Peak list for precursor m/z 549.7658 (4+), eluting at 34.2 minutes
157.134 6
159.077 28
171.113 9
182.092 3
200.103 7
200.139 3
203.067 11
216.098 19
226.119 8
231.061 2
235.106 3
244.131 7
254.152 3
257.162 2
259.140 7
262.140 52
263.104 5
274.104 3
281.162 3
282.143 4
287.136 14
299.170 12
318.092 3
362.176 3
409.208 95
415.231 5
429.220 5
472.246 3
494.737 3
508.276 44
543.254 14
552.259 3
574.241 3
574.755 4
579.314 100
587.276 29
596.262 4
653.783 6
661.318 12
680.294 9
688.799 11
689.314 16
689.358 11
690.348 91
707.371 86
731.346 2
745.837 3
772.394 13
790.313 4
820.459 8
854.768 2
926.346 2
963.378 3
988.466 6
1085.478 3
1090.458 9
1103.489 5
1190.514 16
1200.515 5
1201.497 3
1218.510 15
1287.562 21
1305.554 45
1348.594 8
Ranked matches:
#1 SAGAKGDGKTDDSDAIQAVFDK (firm, 99%)
Mods: none | Chemical formula: C91H146N26O37 | Precursor mass error: -0.1 ppm | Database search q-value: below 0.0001 | Taxon: Sordaria macrospora
Peak assignments:
| m/z | ion |
|---|---|
| 159.077 | b2 |
| 171.113 | internal AV |
| 200.103 | internal QA |
| 200.139 | internal AK |
| 203.067 | internal DS |
| 216.098 | b3 |
| 231.061 | internal DD |
| 235.106 | internal FD-CO |
| 244.131 | y2-H2O |
| 257.162 | internal GAK |
| 259.140 | a4 |
| 262.140 | y2 |
| 263.104 | internal FD |
| 274.104 | internal SDA |
| 287.136 | b4 |
| 299.170 | internal QAV |
| 318.092 | internal DDS |
| 409.208 | y3 |
| 415.231 | b5 |
| 472.246 | b6 |
| 494.737 | b11^2 |
| 508.276 | y4 |
| 579.314 | y5 |
| 587.276 | b7 |
| 680.294 | b15-NH3^2 |
| 688.799 | b15^2 |
| 689.358 | y6-H2O |
| 690.348 | y6-NH3 |
| 707.371 | y6 |
| 772.394 | b9 |
| 820.459 | y7 |
| 988.466 | b11 |
| 1085.478 | b12-H2O |
| 1103.489 | b12 |
| 1190.514 | b13 |
| 1305.554 | b14 |

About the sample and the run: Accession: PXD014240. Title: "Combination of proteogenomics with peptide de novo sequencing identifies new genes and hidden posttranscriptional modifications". This one is from Sordaria macrospora. For digestion, trypsin was used.